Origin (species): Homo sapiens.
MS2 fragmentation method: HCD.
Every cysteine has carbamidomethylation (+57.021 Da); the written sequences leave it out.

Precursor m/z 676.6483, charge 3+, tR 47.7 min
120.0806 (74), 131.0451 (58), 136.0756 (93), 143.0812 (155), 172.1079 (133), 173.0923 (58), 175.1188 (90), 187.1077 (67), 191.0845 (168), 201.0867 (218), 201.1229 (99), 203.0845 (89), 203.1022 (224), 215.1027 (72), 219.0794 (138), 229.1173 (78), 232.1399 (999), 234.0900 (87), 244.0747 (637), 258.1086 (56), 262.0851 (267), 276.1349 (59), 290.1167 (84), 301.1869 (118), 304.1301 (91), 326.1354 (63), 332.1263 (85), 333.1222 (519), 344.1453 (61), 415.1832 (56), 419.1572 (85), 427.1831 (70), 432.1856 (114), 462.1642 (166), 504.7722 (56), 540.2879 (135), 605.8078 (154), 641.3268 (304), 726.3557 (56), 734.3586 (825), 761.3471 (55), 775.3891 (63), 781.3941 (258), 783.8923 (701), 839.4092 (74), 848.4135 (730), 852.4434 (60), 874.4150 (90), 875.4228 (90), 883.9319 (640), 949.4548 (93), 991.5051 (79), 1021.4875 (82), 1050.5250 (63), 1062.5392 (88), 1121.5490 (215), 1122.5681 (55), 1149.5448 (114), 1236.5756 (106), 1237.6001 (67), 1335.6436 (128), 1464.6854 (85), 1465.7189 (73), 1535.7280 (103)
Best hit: (carb)-SMAEVDAAMAARPHSIDGR, secure
Elemental formula: C81H134N28O29S2
Precursor mass error: -4.1 ppm
Intensity explained: 74%
Bonds covered: 12 of 18
Protein match: Heterogeneous nuclear ribonucleoproteins A2/B1 (HNRNPA2B1, P22626)
Precursor neutral mass: 2026.923 Da
Fragment ions: y2 = 232.1399 | y14^2+ = 734.3586 | y16^2+ = 848.4135 | y15^2+ = 783.8923 | y17^2+ = 883.9319 | b2-H2O = 244.0747 | b3 = 333.1222 | y12^2+ = 641.3268 | b2 = 262.0851 | y7 = 781.3941 | int(AE) = 201.0867 | b4 = 462.1642 | int(AA) = 143.0812 | y11^2+ = 605.8078 | y10^2+ = 540.2879 | int(SI) = 201.1229 | y18^2+ = 949.4548 | y17-NH3^2+ = 875.4228 | y1 = 175.1188 | int(MA) = 203.0845 | y10-NH3 = 1062.5392 | a2 = 234.0900 | int(MAE) = 332.1263 | y9-NH3 = 991.5051 | int(EV) = 229.1173 | y16-H2O^2+ = 839.4092 | int(VD) = 215.1027 | int(VD-CO) = 187.1077 | int(EVD-H2O) = 326.1354 | int(EVD) = 344.1453 | b1 = 131.0451 | int(AE-CO) = 173.0923 | int(DAA) = 258.1086 | int(AEVD) = 415.1832 | y9^2+ = 504.7722